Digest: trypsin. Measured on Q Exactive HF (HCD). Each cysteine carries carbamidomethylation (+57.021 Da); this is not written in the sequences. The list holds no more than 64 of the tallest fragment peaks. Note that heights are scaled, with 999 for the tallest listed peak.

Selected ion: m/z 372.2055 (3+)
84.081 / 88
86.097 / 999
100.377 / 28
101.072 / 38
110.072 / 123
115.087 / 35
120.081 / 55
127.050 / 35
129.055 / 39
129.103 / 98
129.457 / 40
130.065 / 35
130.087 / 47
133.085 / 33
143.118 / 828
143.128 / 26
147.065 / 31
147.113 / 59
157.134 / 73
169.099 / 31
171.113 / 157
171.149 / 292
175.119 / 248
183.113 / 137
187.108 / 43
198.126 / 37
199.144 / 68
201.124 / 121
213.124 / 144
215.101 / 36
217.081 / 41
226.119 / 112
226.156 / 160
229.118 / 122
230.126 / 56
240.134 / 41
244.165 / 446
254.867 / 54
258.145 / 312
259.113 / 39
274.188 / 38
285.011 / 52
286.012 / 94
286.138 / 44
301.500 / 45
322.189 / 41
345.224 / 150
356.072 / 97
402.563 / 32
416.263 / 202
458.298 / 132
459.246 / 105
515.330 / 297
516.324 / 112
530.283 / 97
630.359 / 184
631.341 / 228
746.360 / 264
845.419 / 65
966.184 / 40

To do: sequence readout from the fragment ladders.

Precursor m/z = 372.2055, charge = 3+, neutral mass = 1113.595 Da.

The y series is read from the C-terminus and starts from water plus a proton (19.018):
y1 175.119: +156.101 = R
y2 322.189: +147.070 = F
y3 459.246: +137.057 = H
y4 530.283: +71.037 = A
y5 631.341: +101.058 = T
y6 746.360: +115.019 = D
y7 845.419: +99.059 = V
From the final y ion to the full peptide (MH+): 269.18 = possibly L/I + R

The steps fix [269.18 Da]VDTAHFR, where a mass stands for residues that they leave open.

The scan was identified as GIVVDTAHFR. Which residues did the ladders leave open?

The gap of 269.18 is GIV, calculated 269.174.
Calculated mass 1113.593 Da; observed 1113.595 Da.

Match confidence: confident, 99%
Interpreted peaks: 175.12 y1; 322.19 y2; 459.25 y3; 230.13 y3++; 530.28 y4; 631.34 y5; 746.36 y6; 845.42 y7; 171.11 b2; 143.12 a2; 171.15 int VV-CO; 187.11 int VD-CO; 199.14 int VV; 215.10 int VD; 217.08 int DT; 86.10 immonium L/I; 110.07 immonium H; 120.08 immonium F